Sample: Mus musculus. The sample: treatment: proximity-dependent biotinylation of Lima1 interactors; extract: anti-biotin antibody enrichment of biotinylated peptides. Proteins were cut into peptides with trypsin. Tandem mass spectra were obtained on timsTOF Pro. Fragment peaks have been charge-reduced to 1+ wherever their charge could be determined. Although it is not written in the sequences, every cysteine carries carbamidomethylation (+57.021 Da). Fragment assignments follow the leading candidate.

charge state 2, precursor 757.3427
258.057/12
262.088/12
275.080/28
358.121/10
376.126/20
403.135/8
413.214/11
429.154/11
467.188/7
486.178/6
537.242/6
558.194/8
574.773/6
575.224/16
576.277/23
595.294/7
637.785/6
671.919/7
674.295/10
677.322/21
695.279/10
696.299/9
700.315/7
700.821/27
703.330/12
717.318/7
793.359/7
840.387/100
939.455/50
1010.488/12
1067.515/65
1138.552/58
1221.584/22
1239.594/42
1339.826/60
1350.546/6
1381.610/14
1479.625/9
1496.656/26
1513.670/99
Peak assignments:
b2-NH3: 258.057
b2: 275.080
b3-H2O: 358.121
b3: 376.126
y3: 413.214
b4-H2O: 429.154
b5-H2O: 486.178
b6-NH3: 558.194
b6: 575.224
y4: 576.277
b7: 674.295
y5: 677.322
y12^2: 700.315
y6: 840.387
y7: 939.455
y8: 1010.488
y9: 1067.515
y10: 1138.552
y11-H2O: 1221.584
y11: 1239.594
b12-NH3: 1350.546
y12-H2O: 1381.610
parent: 1513.670
Match: NCTAGAVYTYHEK
Est. probability: 99%
Mods: only the fixed ones | Chemical formula: C65H96N18O22S | Precursor mass error: +2.7 ppm | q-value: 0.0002 | Source protein: Nitric oxide synthase-interacting protein (Nosip, Q9D6T0) | Measured neutral mass: 1512.671 Da